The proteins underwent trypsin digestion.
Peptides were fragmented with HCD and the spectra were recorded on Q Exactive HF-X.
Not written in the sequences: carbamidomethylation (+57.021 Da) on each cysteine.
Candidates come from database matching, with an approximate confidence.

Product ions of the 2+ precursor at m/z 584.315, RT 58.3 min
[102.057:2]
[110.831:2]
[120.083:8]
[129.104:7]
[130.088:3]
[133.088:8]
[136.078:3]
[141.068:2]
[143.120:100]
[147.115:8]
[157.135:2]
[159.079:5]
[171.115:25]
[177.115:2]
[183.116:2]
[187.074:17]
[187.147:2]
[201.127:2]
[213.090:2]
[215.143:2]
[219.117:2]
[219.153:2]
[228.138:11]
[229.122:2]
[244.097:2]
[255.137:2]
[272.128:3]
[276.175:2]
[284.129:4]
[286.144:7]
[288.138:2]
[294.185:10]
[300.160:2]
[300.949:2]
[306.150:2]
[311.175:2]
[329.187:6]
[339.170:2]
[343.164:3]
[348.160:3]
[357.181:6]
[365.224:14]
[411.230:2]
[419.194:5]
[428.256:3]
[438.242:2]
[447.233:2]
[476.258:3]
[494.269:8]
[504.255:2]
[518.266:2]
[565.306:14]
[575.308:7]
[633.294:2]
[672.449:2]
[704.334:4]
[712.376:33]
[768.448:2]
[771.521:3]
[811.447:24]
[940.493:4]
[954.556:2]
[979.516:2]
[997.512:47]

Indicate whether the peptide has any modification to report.
No, none.

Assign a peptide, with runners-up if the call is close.
GIGEVFAEAFK 99%

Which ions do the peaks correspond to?
| m/z | ion |
|---|---|
| 102.057 | immonium E |
| 120.083 | immonium F |
| 129.104 | y1-H2O |
| 130.088 | y1-NH3 |
| 143.120 | a2 |
| 147.115 | y1 |
| 159.079 | internal GE-CO |
| 171.115 | b2 |
| 187.074 | internal GE |
| 201.127 | internal EV-CO |
| 219.117 | internal FA |
| 228.138 | b3 |
| 229.122 | internal EV |
| 272.128 | internal AEA |
| 276.175 | y2-H2O |
| 286.144 | internal GEV |
| 294.185 | y2 |
| 300.160 | internal IGE |
| 329.187 | a4 |
| 339.170 | b4-H2O |
| 348.160 | internal FAE |
| 357.181 | b4 |
| 365.224 | y3 |
| 438.242 | b5-H2O |
| 447.233 | internal EVFA |
| 476.258 | y4-H2O |
| 494.269 | y4 |
| 565.306 | y5 |
| 575.308 | prec-H2O 2+ |
| 712.376 | y6 |
| 811.447 | y7 |
| 940.493 | y8 |
| 997.512 | y9 |

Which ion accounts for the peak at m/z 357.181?
What appears at m/z 357.181 is b4, namely the first 4 residues (GIGE), charge 1+.

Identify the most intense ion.
m/z 143.120 = a2; the first 2 residues (GI), charge 1+, minus CO.